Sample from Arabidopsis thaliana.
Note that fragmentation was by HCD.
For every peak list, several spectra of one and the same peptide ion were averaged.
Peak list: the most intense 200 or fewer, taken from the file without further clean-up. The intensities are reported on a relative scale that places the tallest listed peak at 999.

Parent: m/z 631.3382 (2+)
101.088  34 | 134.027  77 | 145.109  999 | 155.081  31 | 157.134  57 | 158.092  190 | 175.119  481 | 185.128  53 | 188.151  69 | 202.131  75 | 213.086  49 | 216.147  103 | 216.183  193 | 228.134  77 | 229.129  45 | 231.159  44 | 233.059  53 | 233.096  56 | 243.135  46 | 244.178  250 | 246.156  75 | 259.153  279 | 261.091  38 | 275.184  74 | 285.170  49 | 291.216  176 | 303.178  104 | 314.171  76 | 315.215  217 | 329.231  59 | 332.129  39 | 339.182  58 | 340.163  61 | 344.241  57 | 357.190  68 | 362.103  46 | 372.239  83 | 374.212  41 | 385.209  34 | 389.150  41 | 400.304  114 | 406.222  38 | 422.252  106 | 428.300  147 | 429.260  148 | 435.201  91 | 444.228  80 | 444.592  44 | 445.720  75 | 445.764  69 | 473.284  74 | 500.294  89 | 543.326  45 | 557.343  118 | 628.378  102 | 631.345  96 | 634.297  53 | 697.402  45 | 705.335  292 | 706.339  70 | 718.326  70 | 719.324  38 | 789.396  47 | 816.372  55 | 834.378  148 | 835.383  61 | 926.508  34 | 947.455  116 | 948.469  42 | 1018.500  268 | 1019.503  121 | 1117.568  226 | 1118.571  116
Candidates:
1. [iTRAQ4plex]-VALEAC[Carbamidomethyl]VQ[Deamidated]AR (0.99)
Intensity explained: 57%
Protein: Ribulose bisphosphate carboxylase large chain (rbcL, O03042)
Position in protein: 422-431
Marked peaks: 175.12 y1, 246.16 y2, 634.30 y5, 705.34 y6, 834.38 y7, 947.46 y8, 1018.50 y9, 244.18 b1, 315.22 b2, 428.30 b3, 557.34 b4, 628.38 b5, 158.09 y1-NH3, 229.13 y2-NH3, 357.19 y3-H2O, 816.37 y7-H2O, 216.18 a1, 400.30 a3, 631.35 p(2+), 314.17 internal-ALE, 385.21 internal-ALEA, 389.15 internal-C[Carbamidomethyl]VQ[Deamidated], 145.11 cleaved tag, 706.34 y6 13C, 835.38 y7 13C, 948.47 y8 13C, 1019.50 y9 13C